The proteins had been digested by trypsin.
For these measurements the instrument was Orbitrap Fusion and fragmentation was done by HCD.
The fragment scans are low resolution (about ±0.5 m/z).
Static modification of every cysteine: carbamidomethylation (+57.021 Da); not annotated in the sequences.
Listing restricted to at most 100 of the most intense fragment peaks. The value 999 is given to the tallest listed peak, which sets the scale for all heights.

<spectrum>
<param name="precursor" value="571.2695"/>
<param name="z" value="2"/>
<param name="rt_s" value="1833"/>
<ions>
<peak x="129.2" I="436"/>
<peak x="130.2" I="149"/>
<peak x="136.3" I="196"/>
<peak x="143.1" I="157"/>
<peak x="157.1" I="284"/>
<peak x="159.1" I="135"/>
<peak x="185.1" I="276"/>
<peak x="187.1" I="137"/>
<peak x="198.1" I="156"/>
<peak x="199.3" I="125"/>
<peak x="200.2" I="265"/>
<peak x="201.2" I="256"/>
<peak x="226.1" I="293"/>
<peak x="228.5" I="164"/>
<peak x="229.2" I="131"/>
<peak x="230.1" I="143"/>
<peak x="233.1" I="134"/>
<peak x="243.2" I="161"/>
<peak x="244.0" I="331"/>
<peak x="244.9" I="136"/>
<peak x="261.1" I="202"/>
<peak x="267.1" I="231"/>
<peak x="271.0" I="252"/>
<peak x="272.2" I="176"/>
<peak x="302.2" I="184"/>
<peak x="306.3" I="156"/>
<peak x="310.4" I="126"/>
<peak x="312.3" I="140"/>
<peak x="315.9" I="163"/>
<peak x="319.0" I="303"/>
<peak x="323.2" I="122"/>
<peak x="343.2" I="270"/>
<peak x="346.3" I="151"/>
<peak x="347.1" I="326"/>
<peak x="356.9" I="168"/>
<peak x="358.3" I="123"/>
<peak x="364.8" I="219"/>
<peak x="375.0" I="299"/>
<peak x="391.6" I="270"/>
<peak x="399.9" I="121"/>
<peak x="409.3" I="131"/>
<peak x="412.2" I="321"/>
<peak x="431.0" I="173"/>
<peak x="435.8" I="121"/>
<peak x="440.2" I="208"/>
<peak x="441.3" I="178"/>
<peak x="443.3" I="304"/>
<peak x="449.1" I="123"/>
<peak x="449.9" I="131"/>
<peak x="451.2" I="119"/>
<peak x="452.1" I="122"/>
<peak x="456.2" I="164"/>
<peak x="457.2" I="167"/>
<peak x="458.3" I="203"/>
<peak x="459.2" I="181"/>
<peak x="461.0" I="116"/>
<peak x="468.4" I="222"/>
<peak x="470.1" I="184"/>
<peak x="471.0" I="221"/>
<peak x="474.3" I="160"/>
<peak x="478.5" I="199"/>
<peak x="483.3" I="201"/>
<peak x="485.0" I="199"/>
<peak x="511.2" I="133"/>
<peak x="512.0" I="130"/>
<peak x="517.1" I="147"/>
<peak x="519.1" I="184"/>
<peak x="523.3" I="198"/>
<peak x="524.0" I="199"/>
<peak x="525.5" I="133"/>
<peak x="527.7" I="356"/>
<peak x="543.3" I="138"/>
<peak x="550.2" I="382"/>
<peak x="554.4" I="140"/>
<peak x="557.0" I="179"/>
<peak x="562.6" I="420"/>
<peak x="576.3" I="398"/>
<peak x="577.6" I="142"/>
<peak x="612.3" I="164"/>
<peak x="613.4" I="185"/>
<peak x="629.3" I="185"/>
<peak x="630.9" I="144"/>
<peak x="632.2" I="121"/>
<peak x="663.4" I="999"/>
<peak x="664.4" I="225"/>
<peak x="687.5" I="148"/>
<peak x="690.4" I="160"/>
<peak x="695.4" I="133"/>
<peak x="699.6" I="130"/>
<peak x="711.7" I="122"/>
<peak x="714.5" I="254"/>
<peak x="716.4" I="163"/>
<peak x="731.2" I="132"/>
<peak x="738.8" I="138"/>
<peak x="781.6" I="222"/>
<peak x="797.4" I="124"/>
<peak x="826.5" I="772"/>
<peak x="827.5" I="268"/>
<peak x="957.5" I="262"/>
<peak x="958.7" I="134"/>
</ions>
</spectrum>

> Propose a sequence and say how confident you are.
SPMYSGGISSR [99%]

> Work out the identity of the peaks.
a2 or y1-18 (157.1); b2 (185.1); a4 (451.2); y10^2+ (527.7); parent-18^2+ (562.6); y6 (576.3); y7 (663.4); y7 M+1 (664.4); y8 (826.5); y8 M+1 (827.5); y9 (957.5); y9 M+1 (958.7)

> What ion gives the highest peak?
The signal at m/z 663.4 is annotated y7: the last 7 residues (SGGISSR), charge 1+.